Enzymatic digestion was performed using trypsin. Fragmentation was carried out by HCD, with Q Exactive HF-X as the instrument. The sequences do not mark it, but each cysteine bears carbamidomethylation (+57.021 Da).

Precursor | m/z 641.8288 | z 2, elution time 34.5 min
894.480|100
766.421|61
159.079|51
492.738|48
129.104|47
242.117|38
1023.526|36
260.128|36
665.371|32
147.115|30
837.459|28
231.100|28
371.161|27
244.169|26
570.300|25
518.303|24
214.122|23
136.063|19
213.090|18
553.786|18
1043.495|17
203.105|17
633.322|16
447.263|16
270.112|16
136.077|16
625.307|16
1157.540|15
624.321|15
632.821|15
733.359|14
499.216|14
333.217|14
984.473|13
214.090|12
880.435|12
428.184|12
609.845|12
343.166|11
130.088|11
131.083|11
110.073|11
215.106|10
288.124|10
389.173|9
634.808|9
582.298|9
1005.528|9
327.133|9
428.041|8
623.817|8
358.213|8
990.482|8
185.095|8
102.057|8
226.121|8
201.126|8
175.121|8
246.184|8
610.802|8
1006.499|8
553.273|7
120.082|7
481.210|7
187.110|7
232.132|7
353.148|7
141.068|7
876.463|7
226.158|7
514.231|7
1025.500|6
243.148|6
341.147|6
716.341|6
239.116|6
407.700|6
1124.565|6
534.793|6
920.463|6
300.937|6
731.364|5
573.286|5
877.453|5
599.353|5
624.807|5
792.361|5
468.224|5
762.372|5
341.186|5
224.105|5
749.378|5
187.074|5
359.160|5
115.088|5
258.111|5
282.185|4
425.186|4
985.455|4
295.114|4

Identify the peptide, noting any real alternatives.
TGTEGATFANSVK (very strong, 99%)

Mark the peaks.
102.057: immonium E, 120.082: immonium F, 129.104: y1-H2O, 130.088: y1-NH3, 131.083: a2, 141.068: b2-H2O, 147.115: y1, 159.079: b2, 187.074: internal-EG, 187.110: internal-SV, 203.105: internal-TE-CO, 213.090: internal-TE-H2O, 231.100: internal-TE, 232.132: a3, 242.117: b3-H2O, 246.184: y2, 258.111: internal-EGA, 260.128: b3, 270.112: internal-GTE-H2O, 288.124: internal-GTE, 333.217: y3, 359.160: internal-TEGA, 371.161: b4-H2O, 389.173: b4, 428.184: b5-H2O, 447.263: y4, 518.303: y5, 553.786: y11-H2O++, 582.298: y12-H2O++, 632.821: parent-H2O++, 633.322: parent-H2O++ M+1, 665.371: y6, 766.421: y7, 837.459: y8, 876.463: y9-H2O, 877.453: y9-NH3, 894.480: y9, 1006.499: y10-NH3, 1023.526: y10, 1124.565: y11

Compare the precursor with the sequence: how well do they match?
The error is +17.9 ppm, given a calculated m/z of 641.8173.

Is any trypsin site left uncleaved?
Missed sites: 0.

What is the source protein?
Glutamine ABC transporter substrate-binding protein GlnH (BTBSAS_90038, A0A1D2L6T5, Brochothrix thermosphacta), residues 382 to 394.